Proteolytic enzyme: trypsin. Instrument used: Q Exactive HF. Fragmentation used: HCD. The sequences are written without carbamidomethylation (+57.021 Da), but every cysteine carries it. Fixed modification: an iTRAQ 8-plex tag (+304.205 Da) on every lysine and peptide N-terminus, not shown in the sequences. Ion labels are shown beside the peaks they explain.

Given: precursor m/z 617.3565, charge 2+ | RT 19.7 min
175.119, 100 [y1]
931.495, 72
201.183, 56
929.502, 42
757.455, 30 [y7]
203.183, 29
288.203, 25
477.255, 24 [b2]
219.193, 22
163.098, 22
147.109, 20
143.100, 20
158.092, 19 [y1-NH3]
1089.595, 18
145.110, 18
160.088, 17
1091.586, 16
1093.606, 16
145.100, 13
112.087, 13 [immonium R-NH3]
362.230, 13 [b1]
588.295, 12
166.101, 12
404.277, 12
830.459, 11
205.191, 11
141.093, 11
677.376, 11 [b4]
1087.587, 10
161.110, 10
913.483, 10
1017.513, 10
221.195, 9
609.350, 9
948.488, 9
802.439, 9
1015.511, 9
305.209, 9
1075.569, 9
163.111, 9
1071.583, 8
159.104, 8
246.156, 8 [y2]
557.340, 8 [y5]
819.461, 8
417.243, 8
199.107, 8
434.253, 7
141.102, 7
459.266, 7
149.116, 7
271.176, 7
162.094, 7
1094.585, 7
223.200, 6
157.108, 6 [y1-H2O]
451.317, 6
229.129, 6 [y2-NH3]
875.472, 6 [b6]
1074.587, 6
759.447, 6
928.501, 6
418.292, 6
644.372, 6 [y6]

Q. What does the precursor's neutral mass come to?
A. That works out to 1232.698 Da: (m/z − 1.00728) × 2.

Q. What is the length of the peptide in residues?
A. 9 residues.

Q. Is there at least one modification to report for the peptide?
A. Nope.

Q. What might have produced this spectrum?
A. GDLSPTIAR
Certainty: 0.99